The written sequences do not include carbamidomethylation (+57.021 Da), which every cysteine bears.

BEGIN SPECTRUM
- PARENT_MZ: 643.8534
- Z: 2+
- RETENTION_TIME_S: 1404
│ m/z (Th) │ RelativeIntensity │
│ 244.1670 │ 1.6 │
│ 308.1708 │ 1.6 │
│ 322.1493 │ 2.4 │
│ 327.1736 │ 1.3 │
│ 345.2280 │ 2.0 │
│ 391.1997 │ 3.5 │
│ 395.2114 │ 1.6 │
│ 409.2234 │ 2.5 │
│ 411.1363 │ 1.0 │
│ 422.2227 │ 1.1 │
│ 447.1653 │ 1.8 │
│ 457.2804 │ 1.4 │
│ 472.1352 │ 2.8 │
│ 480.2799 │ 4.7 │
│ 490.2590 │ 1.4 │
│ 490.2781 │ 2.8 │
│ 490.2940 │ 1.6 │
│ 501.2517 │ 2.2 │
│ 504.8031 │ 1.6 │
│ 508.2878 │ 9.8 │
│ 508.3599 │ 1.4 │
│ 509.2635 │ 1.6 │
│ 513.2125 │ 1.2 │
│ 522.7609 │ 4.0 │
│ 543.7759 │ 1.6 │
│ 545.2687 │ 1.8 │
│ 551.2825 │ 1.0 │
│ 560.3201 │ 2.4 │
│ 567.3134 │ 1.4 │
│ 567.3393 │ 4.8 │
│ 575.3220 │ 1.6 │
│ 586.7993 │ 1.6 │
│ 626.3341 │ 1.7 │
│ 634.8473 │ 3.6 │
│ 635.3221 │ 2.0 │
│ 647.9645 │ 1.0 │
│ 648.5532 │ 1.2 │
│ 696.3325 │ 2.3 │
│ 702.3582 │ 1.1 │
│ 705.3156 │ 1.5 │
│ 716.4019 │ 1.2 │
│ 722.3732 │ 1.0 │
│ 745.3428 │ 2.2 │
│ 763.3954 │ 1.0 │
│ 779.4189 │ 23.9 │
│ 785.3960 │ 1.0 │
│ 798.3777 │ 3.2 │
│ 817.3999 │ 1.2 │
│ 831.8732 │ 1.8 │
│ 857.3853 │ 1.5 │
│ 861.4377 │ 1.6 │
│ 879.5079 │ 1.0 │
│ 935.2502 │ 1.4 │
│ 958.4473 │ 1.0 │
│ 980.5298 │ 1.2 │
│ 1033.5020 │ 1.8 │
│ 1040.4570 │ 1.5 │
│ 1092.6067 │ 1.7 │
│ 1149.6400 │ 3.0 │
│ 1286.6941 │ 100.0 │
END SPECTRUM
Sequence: HGLTVPDAALHR
Confidence: very high, 99%
Mass error: +2.4 ppm | Intensity explained: 65% | Protein's organism: Caulobacter vibrioides | Neutral mass: 1285.692 Da
Labelled peaks: 567.3393 (y5); 779.4189 (y7 +PD); 490.2781 (y9(2+) +TV); 1092.6067 (y10 +L); 1149.6400 (y11 +G); 575.3220 (y11(2+)); 308.1708 (b3 +HGL); 409.2234 (b4 +T); 508.2878 (b5 +V); 702.3582 (b7-H2O); 634.8473 (prec-H2O(2+)); 1286.6941 (prec)

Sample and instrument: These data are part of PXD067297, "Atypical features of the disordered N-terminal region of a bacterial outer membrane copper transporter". Sample origin: Caulobacter vibrioides NA1000. Sample conditions: strain: NA1000; medium: PYE. Enzyme: trypsin. The spectra were recorded on timsTOF Pro.